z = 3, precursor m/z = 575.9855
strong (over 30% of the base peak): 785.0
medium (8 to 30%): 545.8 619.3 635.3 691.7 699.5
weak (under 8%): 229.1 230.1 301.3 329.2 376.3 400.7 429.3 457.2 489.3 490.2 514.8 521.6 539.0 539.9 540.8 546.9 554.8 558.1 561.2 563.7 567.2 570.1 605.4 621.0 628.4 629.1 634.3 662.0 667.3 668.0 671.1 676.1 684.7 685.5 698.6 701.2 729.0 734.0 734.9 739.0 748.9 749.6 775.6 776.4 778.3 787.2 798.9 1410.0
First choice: (tmt)-VGAPLVC(cam)C(cam)EIK(tmt), carrying a sodium ion in place of a proton (+21.982 Da) at an undetermined site 0.90
Protein's organism: Homo sapiens
Ion assignments: 329.2 b1, 376.3 y1, 489.3 y2, 490.2 y2 isotope, 570.1 precursor-H2O(3+), 619.3 b9(2+), 635.3 y8(2+), 676.1 b10(2+), 699.5 y10(2+)

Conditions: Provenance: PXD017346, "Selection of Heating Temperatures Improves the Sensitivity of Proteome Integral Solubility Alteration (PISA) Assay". This sample is of Homo sapiens origin. Lysates reduced (TCEP), alkylated (iodoacetamide), SP3 on-bead Lys-C/trypsin digestion, TMT labelling, pooling, high-pH reversed-phase fractionation into 24 fractions; LC-MS/MS with FAIMS on Orbitrap Fusion. Recorded for this sample: material: cell line lysate. Digestion of the proteins employed trypsin. Instrument and fragmentation method: Orbitrap Fusion, CID. The fragment scans are low resolution (about ±0.5 m/z).